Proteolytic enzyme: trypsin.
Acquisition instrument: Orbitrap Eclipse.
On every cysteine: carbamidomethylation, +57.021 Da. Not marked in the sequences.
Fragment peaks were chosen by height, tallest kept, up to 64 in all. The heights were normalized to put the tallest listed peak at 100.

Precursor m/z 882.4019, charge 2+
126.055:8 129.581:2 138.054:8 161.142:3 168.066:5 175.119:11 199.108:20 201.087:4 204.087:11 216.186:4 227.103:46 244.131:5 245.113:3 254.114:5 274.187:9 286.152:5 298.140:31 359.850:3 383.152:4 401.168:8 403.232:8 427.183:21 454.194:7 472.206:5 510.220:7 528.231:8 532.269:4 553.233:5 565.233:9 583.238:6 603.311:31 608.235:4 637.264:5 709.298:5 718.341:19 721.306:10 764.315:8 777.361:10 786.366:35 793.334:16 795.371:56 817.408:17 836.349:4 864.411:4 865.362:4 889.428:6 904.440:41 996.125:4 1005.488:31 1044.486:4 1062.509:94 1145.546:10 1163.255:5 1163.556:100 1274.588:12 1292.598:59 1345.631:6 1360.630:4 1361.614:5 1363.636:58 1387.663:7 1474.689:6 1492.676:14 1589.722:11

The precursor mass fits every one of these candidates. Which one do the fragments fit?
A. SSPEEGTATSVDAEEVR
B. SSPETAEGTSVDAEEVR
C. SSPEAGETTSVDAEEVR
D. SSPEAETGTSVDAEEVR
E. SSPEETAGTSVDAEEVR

Chosen: D (SSPEAETGTSVDAEEVR). b and y ions matched to peaks: 14 for A, 15 for B, 16 for C, 18 for D and 15 for E.

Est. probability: 99%
Peak annotations:
y1	175.119
y2	274.187
y3	403.232
y4	532.269
y5	603.311
y6	718.341
y7	817.408
y8	904.440
y9	1005.488
y10	1062.509
y11	1163.556
y12	1292.598
y13	1363.636
y14	1492.676
y15	1589.722
y15^2	795.371
b4	401.168
b5	472.206
y11-18	1145.546
y12-18	1274.588
y13-18	1345.631
y15-18^2	786.366
b3-18	254.114
b5-18	454.194
b6-18	583.238
a3	244.131
int PE-28	199.108
int EA	201.087
int PE	227.103
int PEA	298.140
int PEAE	427.183
int PEAET	528.231